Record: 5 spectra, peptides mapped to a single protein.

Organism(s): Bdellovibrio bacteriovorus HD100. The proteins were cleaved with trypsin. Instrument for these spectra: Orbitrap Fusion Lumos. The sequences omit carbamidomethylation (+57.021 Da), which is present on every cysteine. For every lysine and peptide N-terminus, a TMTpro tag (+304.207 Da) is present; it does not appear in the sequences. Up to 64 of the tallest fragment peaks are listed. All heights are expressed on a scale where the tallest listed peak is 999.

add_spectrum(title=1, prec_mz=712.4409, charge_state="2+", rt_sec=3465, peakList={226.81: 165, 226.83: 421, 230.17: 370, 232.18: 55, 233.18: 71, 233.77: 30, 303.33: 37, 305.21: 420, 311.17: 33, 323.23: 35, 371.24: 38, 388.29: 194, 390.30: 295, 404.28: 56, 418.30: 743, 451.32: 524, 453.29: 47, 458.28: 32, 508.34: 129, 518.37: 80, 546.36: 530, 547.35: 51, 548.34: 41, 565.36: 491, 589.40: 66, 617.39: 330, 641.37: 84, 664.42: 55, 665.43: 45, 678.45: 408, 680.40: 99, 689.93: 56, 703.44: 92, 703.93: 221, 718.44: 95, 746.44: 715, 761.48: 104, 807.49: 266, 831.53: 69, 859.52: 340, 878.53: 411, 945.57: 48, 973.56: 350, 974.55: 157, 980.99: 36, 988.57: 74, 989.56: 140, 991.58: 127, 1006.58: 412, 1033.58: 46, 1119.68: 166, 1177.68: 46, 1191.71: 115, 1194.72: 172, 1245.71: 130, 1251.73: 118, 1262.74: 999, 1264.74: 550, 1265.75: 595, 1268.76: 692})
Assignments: 451.32 (y1+), 565.36 (y2+), 678.45 (y3+), 807.49 (y4+), 878.53 (y5+), 1006.58 (y6+), 418.30 (b1+), 546.36 (b2+), 617.39 (b3+), 746.44 (b4+), 859.52 (b5+), 973.56 (b6+), 547.35 (y2-H2O+), 548.34 (y2-NH3+), 988.57 (y6-H2O+), 989.56 (y6-NH3+), 390.30 (a1+), 518.37 (a2+), 589.40 (a3+), 718.44 (a4+), 831.53 (a5+), 945.57 (a6+), 703.44 (precursor-H2O++), 703.93 (precursor-NH3++), 305.21 (tag ion)
Possible peptides:
1) LQAELNK | 99%

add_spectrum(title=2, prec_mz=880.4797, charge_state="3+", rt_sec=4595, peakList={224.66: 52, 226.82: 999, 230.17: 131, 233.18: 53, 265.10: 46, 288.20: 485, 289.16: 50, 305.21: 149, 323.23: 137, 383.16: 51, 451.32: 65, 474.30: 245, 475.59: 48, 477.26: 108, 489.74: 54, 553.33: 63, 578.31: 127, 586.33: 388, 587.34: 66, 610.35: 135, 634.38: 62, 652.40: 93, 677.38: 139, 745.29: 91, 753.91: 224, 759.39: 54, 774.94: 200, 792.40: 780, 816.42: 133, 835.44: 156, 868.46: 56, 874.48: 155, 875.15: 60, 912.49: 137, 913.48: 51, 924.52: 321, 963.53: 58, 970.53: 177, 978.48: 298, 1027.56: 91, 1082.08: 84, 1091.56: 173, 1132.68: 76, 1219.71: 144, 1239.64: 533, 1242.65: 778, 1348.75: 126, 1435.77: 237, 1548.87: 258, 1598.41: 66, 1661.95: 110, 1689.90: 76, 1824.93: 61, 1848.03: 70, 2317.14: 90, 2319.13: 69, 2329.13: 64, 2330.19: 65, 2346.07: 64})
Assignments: 289.16 (y2+), 586.33 (y5+), 1132.68 (y7+), 1219.71 (y8+), 610.35 (y8++), 1348.75 (y9+), 1435.77 (y10+), 1548.87 (y11+), 774.94 (y11++), 1661.95 (y12+), 1848.03 (y13+), 924.52 (y13++), 1082.08 (y16++), 477.26 (b2+), 578.31 (b3+), 677.38 (b4+), 792.40 (b5+), 978.48 (b6+), 1091.56 (b7+), 1027.56 (b13++), 874.48 (precursor-H2O+++), 634.38 (internal SNK), 305.21 (tag ion)
Possible peptides:
1) GDTVDWILSESNKPTVNR | 99%

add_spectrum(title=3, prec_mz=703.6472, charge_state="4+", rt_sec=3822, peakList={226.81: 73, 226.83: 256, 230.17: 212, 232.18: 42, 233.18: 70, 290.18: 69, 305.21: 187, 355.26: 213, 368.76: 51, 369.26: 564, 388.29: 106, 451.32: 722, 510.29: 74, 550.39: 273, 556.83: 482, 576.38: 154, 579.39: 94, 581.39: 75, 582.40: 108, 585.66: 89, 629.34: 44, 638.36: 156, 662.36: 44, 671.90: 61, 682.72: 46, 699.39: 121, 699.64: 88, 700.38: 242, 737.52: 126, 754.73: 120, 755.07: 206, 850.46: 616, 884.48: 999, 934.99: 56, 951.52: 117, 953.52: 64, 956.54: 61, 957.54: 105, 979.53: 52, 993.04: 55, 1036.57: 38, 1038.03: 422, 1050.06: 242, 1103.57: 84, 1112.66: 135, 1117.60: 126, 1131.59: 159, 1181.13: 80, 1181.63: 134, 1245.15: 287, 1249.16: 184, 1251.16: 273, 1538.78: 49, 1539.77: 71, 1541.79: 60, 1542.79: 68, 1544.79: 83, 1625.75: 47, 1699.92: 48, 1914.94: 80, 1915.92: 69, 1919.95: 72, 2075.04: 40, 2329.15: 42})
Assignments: 451.32 (y1+), 550.39 (y2+), 1699.92 (y11+), 850.46 (y11++), 2075.04 (y14+), 1038.03 (y14++), 737.52 (b1+), 369.26 (b1++), 1112.66 (b4+), 556.83 (b4++), 638.36 (b5++), 510.29 (b7+++), 585.66 (b9+++), 629.34 (b10+++), 993.04 (b11++), 662.36 (b11+++), 1050.06 (b12++), 700.38 (b12+++), 1131.59 (b13++), 754.73 (b13+++), 1181.13 (b14++), 934.99 (b10-NH3++), 699.39 (precursor-NH3++++), 305.21 (tag ion), 699.64 (precursor-NH3++++ M+1), 755.07 (b13+++ M+1), 1181.63 (b14++ M+1)
Possible peptides:
1) KPYDYPRPEMVNYVK | 99%

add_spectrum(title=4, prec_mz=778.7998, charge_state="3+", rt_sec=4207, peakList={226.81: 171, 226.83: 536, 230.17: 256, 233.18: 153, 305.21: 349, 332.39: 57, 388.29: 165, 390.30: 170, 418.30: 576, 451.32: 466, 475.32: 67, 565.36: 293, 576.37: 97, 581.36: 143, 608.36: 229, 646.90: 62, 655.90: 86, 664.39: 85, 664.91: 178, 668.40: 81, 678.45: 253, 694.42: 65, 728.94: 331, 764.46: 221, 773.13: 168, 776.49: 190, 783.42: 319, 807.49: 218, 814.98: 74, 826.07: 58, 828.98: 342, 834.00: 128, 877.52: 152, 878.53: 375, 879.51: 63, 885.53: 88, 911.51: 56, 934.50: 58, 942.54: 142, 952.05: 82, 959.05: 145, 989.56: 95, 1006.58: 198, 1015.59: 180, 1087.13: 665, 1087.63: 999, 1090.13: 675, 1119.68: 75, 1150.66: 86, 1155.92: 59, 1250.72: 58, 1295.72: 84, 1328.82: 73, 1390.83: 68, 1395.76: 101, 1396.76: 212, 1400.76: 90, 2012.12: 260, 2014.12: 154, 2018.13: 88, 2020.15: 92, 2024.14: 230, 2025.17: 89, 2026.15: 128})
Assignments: 451.32 (y1+), 565.36 (y2+), 678.45 (y3+), 807.49 (y4+), 878.53 (y5+), 1006.58 (y6+), 1119.68 (y7+), 776.49 (y8++), 834.00 (y9++), 877.52 (y10++), 959.05 (y11++), 418.30 (b1+), 581.36 (b2+), 668.40 (b3+), 783.42 (b4+), 608.36 (b5++), 1328.82 (b6+), 664.91 (b6++), 728.94 (b7++), 764.46 (b8++), 828.98 (b9++), 885.53 (b10++), 942.54 (b11++), 989.56 (y6-NH3+), 655.90 (b6-H2O++), 390.30 (a1+), 773.13 (precursor-NH3+++), 305.21 (tag ion)
Possible peptides:
1) LYSDKLQAELNK | 99%

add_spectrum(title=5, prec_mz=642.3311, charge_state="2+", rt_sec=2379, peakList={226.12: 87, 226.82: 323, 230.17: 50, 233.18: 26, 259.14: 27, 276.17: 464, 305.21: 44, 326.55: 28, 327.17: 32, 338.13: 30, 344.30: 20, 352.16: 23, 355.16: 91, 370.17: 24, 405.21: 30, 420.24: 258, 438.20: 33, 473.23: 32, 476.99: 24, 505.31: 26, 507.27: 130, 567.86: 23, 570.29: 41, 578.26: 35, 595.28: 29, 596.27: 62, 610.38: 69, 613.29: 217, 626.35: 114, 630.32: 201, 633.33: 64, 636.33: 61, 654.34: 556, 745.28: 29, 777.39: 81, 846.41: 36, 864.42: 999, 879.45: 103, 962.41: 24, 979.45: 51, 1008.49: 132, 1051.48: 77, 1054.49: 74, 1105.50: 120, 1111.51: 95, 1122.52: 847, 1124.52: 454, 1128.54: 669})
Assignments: 276.17 (y2+), 405.21 (y3+), 630.32 (y5+), 777.39 (y6+), 864.42 (y7+), 420.24 (b1+), 507.27 (b2+), 654.34 (b3+), 879.45 (b5+), 1008.49 (b6+), 259.14 (y2-NH3+), 613.29 (y5-NH3+), 846.41 (y7-H2O+), 636.33 (b3-H2O+), 626.35 (a3+), 633.33 (precursor-H2O++), 226.12 (internal PQ), 355.16 (internal PQE), 305.21 (tag ion)
Possible peptides:
1) DSFPQETR | 99%

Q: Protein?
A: Phospholipase D family protein (Bd1516, Q6MMV7).

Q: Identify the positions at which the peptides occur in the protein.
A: LYSDKLQAELNK (58-69), LQAELNK (63-69), DSFPQETR (88-95), KPYDYPRPEMVNYVK (484-498), GDTVDWILSESNKPTVNR (630-647).

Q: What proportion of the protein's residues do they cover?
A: In residues: 53 of 742, or 7%.